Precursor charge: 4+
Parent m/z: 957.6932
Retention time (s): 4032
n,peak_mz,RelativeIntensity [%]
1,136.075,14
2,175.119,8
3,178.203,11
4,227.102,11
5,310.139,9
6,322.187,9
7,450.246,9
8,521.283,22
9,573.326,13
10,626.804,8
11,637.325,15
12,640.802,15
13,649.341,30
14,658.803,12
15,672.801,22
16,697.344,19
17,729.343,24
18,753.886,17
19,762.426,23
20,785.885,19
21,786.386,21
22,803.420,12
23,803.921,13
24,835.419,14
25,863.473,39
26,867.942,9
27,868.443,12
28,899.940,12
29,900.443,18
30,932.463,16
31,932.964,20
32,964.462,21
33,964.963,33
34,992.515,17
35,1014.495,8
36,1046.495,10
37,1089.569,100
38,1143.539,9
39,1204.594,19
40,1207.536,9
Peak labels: 1089.569 -> y9; 863.473 -> y7; 964.963 -> b14^2 M+1; 649.341 -> y5; 729.343 -> b10^2; 762.426 -> y6; 672.801 -> b9^2; 521.283 -> y4; 964.462 -> b14^2; 786.386 -> b11^2 M+1; 785.885 -> b11^2; 1204.594 -> y10; 900.443 -> b13^2 M+1; 992.515 -> y8; 637.325 -> b3; 835.419 -> b12^2; 136.075 -> immonium Y; 573.326 -> b3-64; 899.940 -> b13^2; 658.803 -> y11-17^2; 227.102 -> int(PE); 1143.539 -> b8-64; 322.187 -> y2; 450.246 -> y3; 1207.536 -> b8; 175.119 -> y1
First choice: [TMT6plex]-M[Oxidation]M[Oxidation]LPPEC[Carbamidomethyl]SHLLVEEYMGDTEDPETLQAQFR
Confidence: 0.99
Formula: C161[13C]4H256N39[15N]O56S4
Theoretical neutral mass: 3826.7401 Da
Backbone bonds with an ion: 18 of 29
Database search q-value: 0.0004
Protein's organism: Mus musculus
Precursor neutral mass: 3826.744 Da
Residues the ladder does not order: M1-L3, P4-S8, Y15-E20

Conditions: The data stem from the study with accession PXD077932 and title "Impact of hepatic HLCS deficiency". The origin of the sample is Mus musculus. Protein cleavage by trypsin. MS/MS on Orbitrap Fusion Lumos, fragmentation by HCD.